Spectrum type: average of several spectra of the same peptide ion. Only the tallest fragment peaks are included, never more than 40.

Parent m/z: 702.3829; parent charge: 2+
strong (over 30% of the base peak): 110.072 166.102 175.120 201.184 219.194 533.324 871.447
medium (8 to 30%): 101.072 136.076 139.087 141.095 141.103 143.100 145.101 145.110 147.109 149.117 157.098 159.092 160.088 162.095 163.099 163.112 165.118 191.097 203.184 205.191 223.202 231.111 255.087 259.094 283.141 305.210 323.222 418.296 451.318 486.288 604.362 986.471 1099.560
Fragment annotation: y1 +R at 175.120; y7 at 871.447; y8 +D at 986.471; b1 +(+304.21)-I at 418.296; b2 +D at 533.324; int(PNA) at 283.141; immonium W at 159.092; intact tag at 305.210
Sequence: (+304.21)-IDPNAWVER (0.90)
Formula: C56[13C]7H98N17[15N]O18 | Matched intensity: 32% | Backbone bonds with an ion: 3 of 8 | Protein: Beta-galactosidase (lacZ, P00722) | Protein positions: 802-810 | Species: Escherichia coli | Residues the ladder does not order: P3-E8

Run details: The sample comes from Escherichia coli. For these spectra the fragmentation method was HCD.